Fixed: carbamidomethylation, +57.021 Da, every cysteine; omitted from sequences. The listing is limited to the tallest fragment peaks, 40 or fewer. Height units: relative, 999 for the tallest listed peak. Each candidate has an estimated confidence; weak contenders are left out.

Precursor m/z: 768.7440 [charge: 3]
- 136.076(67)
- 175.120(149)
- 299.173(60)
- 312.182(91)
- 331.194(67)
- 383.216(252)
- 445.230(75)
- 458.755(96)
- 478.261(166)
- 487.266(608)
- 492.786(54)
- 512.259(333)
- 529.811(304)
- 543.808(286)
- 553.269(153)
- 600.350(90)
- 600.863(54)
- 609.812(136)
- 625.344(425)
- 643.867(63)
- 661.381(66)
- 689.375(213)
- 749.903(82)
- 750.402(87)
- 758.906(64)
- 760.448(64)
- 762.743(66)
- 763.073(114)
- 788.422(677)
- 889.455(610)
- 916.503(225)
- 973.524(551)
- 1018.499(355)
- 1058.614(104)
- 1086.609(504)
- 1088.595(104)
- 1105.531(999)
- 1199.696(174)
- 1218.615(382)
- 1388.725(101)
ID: TGFRQVVQGLLSETYLEAHR, 0.99
Calculated monoisotopic mass: 2303.2022 Da
From protein: DNA replication licensing factor MCM7 (MCM7, P33993)
Location: 283-302
Taxon: Homo sapiens
Fragment annotation: imm(Y) 136.076, y1 175.120, int(QGL) 299.173, y2 312.182, y3 383.216, y7^2+ 445.230, b8^2+ 458.755, b9-H2O^2+ 478.261, b9^2+ 487.266, y4 512.259, b10^2+ 543.808, y9^2+ 553.269, b11^2+ 600.350, y10^2+ 609.812, y5 625.344, b12^2+ 643.867, a6 661.381, b6 689.375, b14-H2O^2+ 749.903, b14-NH3^2+ 750.402, b14^2+ 758.906, precursor-H2O^3+ 762.743, precursor-NH3^3+ 763.073, y7 889.455, b8 916.503, b9 973.524, y8 1018.499, a10 1058.614, b10 1086.609, y9 1105.531, b11 1199.696, y10 1218.615, y12 1388.725

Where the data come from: Sample organism: Homo sapiens. The peptides come from proteins digested with trypsin. For these spectra the fragmentation method was HCD.